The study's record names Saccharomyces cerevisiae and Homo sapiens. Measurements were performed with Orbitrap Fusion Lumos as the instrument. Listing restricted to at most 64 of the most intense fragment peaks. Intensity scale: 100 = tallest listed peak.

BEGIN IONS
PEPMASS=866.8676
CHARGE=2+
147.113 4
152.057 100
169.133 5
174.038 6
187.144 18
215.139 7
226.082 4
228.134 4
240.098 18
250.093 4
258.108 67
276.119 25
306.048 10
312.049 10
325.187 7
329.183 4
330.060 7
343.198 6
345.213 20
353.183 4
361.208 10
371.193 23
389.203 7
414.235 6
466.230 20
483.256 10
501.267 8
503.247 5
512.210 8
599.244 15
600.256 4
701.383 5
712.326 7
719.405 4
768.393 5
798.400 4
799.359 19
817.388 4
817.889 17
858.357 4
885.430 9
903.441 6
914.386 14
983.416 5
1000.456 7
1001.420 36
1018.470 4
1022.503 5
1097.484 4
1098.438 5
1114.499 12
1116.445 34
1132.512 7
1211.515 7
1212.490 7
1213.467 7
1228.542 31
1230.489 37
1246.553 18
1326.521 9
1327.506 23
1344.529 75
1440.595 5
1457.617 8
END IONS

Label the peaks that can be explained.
{"y1": 147.11, "y3": 345.21, "y4": 512.21, "y5": 599.24, "y6": 712.33, "y7": 799.36, "y8": 914.39, "y9": 1001.42, "y10": 1116.45, "y11": 1230.49, "y12": 1344.53, "y13": 1457.62, "b3": 276.12, "b4": 389.20, "b5": 503.25, "y4-H3PO4": 414.24, "y5-H3PO4": 501.27, "y7-H3PO4": 701.38, "y9-H3PO4": 903.44, "y9-H2O": 983.42, "y10-H3PO4": 1018.47, "y10-H2O": 1098.44, "y11-H3PO4": 1132.51, "y11-NH3": 1213.47, "y12-H3PO4": 1246.55, "y12-H2O": 1326.52, "y12-NH3": 1327.51, "y13-NH3": 1440.60, "b3-H2O": 258.11, "b4-H2O": 371.19, "a4": 361.21, "precursor-NH3++": 858.36, "int. TI-CO": 187.14, "int. TI": 215.14, "int. IN": 228.13, "int. TIN": 329.18, "y5 M+1": 600.26}

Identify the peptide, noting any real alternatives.
SSTINNDSDSLSS(ph)PTK
Conf.: 0.98

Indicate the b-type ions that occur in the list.
b3, b4 and b5.

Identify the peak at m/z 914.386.
It is y8 at m/z 914.386: the last 8 residues (DSLSSPTK), charge 1+.

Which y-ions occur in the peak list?
y1, y3, y4, y5, y6, y7, y8, y9, y10, y11, y12 and y13.

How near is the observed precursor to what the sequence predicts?
From the calculated m/z, 866.8673, an error of +0.4 ppm follows.